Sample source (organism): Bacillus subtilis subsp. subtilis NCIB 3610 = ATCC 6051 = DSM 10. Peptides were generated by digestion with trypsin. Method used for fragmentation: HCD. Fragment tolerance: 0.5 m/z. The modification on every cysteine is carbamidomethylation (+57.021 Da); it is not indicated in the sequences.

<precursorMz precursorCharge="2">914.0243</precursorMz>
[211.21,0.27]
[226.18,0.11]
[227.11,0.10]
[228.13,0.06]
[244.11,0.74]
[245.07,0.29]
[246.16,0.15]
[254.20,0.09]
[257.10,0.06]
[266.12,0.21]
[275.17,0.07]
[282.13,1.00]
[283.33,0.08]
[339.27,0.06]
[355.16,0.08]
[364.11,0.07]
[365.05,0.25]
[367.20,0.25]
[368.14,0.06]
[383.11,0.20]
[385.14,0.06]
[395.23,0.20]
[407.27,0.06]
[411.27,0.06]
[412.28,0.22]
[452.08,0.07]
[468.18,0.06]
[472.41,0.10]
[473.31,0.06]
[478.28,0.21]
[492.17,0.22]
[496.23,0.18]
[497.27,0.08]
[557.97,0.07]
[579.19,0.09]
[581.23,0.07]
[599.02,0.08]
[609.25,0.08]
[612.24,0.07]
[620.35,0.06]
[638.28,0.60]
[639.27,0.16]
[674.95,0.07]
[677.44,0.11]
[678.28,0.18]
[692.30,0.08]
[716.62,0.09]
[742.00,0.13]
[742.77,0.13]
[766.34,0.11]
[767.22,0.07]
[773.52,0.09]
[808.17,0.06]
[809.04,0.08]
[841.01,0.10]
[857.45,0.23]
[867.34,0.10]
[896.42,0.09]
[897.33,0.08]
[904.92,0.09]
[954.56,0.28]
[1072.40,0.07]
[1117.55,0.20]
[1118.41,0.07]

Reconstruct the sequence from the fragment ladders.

The 2+ precursor ion, m/z 914.0243, has neutral mass 1826.034 Da.

y series from the C-terminal end, starting value H2O + H+ (19.018):
y2 275.17: +256.15 = a gap consistent with K/Q + K/Q
y3 412.28: +137.11 = H
y5 638.28: +226.00 = possibly E + P, or L/I + L/I
y6 766.34: +128.06 = K/Q
y7 867.34: +101.00 = T
y8 954.56: +87.22 = S
y9 1117.55: +162.99 = Y
From the last y ion up to MH+: 709.49 = residues left unassigned

In the b series, reading runs from the N-terminus and begins at a proton (1.007):
b2 211.21: +210.20 = possibly L/I + P
b3 282.13: +70.92 = A
b4 395.23: +113.10 = L/I
b5 496.23: +101.00 = T
b6 609.25: +113.02 = L/I

The complement of y 1117.55 lies 101.25 from b 609.25: T

Putting the steps together: [210.20 Da]ALTLTYST(K/Q)[226.00 Da]H[256.15 Da]. This is not a full sequence. L stands for leucine or isoleucine, which have the same mass.

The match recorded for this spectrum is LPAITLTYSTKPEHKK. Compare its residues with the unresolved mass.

210.20 Da is LP, whose residues add up to 210.137.
226.00 Da is PE, whose residues add up to 226.095.
256.15 Da is KK, whose residues add up to 256.190.
Calculated mass 1826.030 Da; observed 1826.034 Da.

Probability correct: 0.99
Assigned peaks: 211.21 b2, 254.20 a3, 257.10 y2-H2O, 275.17 y2, 282.13 b3, 367.20 a4, 395.23 b4, 412.28 y3, 468.18 a5, 478.28 b5-H2O, 496.23 b5, 497.27 b5 iso1, 609.25 b6, 620.35 y5-H2O, 638.28 y5, 639.27 y5 iso1, 692.30 b7-H2O, 766.34 y6, 767.22 y6 iso1, 773.52 y13^2, 809.04 y14^2, 841.01 b15^2, 857.45 y15^2, 867.34 y7, 904.92 precursor-H2O^2, 954.56 y8, 1117.55 y9, 1118.41 y9 iso1